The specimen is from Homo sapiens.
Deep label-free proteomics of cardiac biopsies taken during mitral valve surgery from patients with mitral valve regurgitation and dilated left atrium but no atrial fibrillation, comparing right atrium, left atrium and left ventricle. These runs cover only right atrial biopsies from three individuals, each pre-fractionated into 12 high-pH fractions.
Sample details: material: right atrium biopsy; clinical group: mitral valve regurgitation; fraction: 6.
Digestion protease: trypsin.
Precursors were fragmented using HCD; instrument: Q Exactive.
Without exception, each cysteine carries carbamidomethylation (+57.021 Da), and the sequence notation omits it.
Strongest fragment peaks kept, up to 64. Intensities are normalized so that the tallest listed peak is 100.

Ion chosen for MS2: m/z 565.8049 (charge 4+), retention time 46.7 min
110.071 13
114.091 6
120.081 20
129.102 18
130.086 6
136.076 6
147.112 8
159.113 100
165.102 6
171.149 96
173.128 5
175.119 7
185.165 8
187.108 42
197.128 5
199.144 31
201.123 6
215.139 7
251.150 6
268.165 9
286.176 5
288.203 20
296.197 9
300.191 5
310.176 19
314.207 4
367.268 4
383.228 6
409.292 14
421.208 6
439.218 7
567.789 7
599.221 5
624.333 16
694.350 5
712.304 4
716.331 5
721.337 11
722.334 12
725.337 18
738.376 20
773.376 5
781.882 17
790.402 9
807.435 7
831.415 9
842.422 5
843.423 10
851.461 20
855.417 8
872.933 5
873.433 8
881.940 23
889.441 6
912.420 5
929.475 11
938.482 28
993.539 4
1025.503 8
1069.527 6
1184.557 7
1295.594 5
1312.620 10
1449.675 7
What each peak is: 147.112 [y1+], 310.176 [y2+], 439.218 [y3+], 624.333 [y5+], 738.376 [y6+], 851.461 [y7+], 1069.527 [y8+], 1184.557 [y9+], 1312.620 [y10+], 1449.675 [y11+], 725.337 [y11++], 781.882 [y12++], 831.415 [y13++], 881.940 [y14++], 938.482 [y15++], 199.144 [b2+], 286.176 [b3+], 129.102 [y1-H2O+], 130.086 [y1-NH3+], 421.208 [y3-H2O+], 1295.594 [y10-NH3+], 716.331 [y11-H2O++], 773.376 [y12-NH3++], 872.933 [y14-H2O++], 873.433 [y14-NH3++], 929.475 [y15-H2O++], 268.165 [b3-H2O+], 171.149 [a2+], 159.113 [internal VS-CO], 173.128 [internal TV-CO], 187.108 [internal VS], 197.128 [internal LT-H2O], 201.123 [internal TV], 215.139 [internal LT], 251.150 [internal LH], 296.197 [internal VLT-H2O], 300.191 [internal SVL], 314.207 [internal VLT], 599.221 [internal HQDW(+31.99)], 110.071 [Imm-H], 136.076 [Imm-Y]
Proposed sequence: VVSVLTVLHQDW(+31.99)LNGKEYK
Confidence: highly likely
Other candidates: none found
Mods: dioxidation on W12
Monoisotopic mass: 2259.1899 Da
Observed mass: 2259.190 Da
Order not fixed by the main ion series: G15-K16